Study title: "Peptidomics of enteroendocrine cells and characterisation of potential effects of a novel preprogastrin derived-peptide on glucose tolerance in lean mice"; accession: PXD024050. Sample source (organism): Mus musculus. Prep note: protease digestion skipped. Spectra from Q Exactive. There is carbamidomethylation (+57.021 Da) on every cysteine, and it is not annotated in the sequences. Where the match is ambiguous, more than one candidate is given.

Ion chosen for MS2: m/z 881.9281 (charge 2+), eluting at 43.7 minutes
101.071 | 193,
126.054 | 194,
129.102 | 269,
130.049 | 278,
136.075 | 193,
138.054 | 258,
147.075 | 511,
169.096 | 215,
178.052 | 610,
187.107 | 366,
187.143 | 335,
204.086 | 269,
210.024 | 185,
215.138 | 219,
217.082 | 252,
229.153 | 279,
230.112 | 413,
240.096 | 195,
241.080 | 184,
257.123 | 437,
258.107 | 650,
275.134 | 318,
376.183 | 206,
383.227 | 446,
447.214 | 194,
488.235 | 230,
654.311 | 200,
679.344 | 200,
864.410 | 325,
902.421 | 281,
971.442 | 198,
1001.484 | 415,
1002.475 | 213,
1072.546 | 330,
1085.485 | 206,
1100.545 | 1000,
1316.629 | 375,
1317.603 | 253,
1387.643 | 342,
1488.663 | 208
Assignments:
| m/z | ion |
|---|---|
| 1100.545 | b10 |
| 258.107 | y2-NH3 |
| 147.075 | y1 |
| 257.123 | y2-H2O |
| 1001.484 | b9 |
| 230.112 | internal TQ |
| 1316.629 | b12 |
| 187.107 | internal VS |
| 1387.643 | b13 |
| 187.143 | a2 |
| 275.134 | y2 |
| 902.421 | b8 |
| 130.049 | y1-NH3 |
| 217.082 | internal SE |
| 215.138 | b2 |
| 169.096 | internal VS-H2O |
| 376.183 | y3 |
| 447.214 | y4 |
| 101.071 | imm(Q) |
Best hit: TIETRDGEVVSEATQQ
Conf.: near certain
Mods: none | Formula: C71H119N21O31 | Calculated monoisotopic mass: 1761.8381 Da | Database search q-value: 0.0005 | Protein match: Desmin (Des, P31001) | Protein's organism: Mus musculus